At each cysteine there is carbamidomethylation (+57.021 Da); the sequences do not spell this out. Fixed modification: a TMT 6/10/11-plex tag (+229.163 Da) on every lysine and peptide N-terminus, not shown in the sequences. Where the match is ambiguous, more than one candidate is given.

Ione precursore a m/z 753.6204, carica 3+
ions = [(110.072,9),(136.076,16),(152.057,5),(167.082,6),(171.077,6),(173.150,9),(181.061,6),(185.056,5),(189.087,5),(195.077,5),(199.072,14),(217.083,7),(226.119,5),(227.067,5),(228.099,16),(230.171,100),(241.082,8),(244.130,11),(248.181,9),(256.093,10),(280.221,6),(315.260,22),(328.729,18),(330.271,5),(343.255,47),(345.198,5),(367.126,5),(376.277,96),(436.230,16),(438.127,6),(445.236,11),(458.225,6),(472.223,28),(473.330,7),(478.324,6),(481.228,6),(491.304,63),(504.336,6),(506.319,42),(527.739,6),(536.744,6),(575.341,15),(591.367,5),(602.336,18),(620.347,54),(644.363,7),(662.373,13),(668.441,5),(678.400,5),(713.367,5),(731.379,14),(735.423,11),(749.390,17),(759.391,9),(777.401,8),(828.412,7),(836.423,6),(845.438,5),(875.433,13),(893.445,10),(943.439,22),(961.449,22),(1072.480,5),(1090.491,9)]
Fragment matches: 230.171: tag ion; 376.277: y1; 491.304: y2; 620.347: y3; 343.255: b1; 506.319: b2; 315.260: a1; 602.336: y3-H2O; 749.390: y4; 136.076: imm Y; 575.341: b3-H3PO4; 731.379: y4-H2O; 875.433: y6-H3PO4; 662.373: b4-H3PO4; 777.401: b5-H3PO4; 478.324: a2
Plausible peptides:
#1 IYS(ph)SDS(ph)DEGS(ph)EEDK (tentative)
#2 IYSS(ph)DS(ph)DEGS(ph)EEDK (doubtful)
#3 IYS(ph)S(ph)DS(ph)DEGSEEDK (doubtful)
Positional isomers that this scan does not fully resolve.
From protein: RNA polymerase-associated protein LEO1 (Leo1, Q5XJE5)
Position in protein: 606-619
Species: Mus musculus

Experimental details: Sample species: Mus musculus. Sample conditions: strain: C57BL/6J; material: pancreatic islets.